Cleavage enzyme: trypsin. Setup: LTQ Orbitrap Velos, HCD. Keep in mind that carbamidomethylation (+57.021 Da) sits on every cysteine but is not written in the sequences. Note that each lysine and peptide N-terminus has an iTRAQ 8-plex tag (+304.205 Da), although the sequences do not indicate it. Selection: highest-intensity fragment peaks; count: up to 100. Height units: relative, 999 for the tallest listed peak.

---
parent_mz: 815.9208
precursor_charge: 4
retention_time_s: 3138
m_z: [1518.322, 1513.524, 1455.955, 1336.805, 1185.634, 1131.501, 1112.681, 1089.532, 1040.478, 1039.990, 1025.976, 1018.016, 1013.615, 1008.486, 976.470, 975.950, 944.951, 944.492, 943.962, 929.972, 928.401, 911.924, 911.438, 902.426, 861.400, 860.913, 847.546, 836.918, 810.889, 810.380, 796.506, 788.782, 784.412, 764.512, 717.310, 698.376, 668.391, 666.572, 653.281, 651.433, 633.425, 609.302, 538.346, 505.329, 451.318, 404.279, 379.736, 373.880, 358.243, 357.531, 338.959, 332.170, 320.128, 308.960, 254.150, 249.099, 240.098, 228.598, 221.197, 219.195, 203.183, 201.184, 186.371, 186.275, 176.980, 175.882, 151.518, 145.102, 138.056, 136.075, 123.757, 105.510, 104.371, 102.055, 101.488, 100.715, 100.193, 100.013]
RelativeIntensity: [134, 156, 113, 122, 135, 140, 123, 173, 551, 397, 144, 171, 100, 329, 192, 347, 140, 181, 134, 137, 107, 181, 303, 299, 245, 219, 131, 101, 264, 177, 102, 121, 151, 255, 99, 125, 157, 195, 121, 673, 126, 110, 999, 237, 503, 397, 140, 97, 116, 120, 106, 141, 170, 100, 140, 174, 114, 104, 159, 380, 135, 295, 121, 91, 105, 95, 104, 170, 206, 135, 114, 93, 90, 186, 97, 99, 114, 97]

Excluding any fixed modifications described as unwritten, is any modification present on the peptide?
Yes - oxidation on M4 and oxidation on M18.

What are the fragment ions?
| m/z | ion |
|---|---|
| 451.318 | y1 |
| 538.346 | y2 |
| 651.433 | y3 |
| 764.512 | y4 |
| 404.279 | b1 |
| 505.329 | b2 |
| 668.391 | b3 |
| 944.492 | b5 |
| 810.380 | b10(2+) |
| 860.913 | b11(2+) |
| 911.438 | b12(2+) |
| 975.950 | b13(2+) |
| 1039.990 | b14(2+) |
| 1089.532 | b15(2+) |
| 633.425 | y3-H2O |
| 847.546 | y5-CH4SO |
| 902.426 | b12-H2O(2+) |
| 1131.501 | b16-NH3(2+) |
| 320.128 | int. TAM[+15.9949] |
| 102.055 | immonium E |
| 136.075 | immonium Y |
| 810.889 | b10(2+) M+1 |
| 1040.478 | b14(2+) M+1 |

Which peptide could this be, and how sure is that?
VTYM[+15.9949]EEERNFTTEQVTAM[+15.9949]LLSK (confidence 99%)

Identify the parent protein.
Heat shock 70 kDa protein 4 (Hspa4, O88600, Rattus norvegicus), residues 103 to 124.

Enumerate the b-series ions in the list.
b1, b2, b3, b5, b10, b11, b12, b13, b14 and b15.

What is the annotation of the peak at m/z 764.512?
m/z 764.512 is assigned as y4, that is, the last 4 residues (LLSK), charge 1+.